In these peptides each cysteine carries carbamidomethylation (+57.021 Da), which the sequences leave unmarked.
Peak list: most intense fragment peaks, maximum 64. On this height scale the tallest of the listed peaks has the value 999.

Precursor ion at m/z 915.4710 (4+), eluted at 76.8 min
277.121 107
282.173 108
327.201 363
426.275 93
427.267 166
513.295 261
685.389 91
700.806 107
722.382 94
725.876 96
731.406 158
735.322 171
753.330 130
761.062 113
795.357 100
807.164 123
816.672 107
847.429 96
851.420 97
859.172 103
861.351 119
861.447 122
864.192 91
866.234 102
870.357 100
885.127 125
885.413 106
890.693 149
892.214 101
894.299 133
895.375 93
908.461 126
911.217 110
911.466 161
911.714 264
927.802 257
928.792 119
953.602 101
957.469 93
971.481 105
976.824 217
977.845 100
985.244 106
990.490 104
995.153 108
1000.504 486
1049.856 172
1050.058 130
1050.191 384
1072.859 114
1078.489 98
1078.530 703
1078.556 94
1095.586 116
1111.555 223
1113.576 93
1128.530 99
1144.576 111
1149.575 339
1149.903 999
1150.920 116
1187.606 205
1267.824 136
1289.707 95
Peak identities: {"y7": 861.45, "y19³⁺": 722.38, "y24³⁺": 927.80, "y25³⁺ +F": 976.82, "y26³⁺ +A": 1000.50, "y28³⁺ +SF": 1078.53, "y29³⁺ +V": 1111.56, "y30³⁺ +N": 1149.58, "b3 +VLN": 327.20, "b4 +V": 426.28, "b5 +S": 513.30, "b7 +FA": 731.41, "b9-NH3": 990.49, "prec-NH3⁴⁺": 911.22, "prec-NH3⁴⁺ isotope": 911.47, "prec-NH3⁴⁺ 2nd isotope": 911.71, "y30³⁺ isotope": 1149.90}
Suggested sequence: VLNVSFAFELMQDGGLEKPKPRPEDIVNCDLK [90%]
Modified residues: only the fixed ones | Error: +0.4 ppm | Explained intensity: 47% | Bonds covered: 9 of 31 | Species: Homo sapiens | Neutral mass: 3657.855 Da | Residues whose order the peaks leave open: V1-L2, E9-D13, G14-D25, I26-K32

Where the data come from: Species sampled: Homo sapiens. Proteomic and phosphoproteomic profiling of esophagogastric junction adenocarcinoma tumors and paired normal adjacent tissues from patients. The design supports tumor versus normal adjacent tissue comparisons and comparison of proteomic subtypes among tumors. Recorded for this sample: material: esophagogastric junction tissue. Proteins were digested with trypsin. The experiment used autoflex as its mass spectrometer.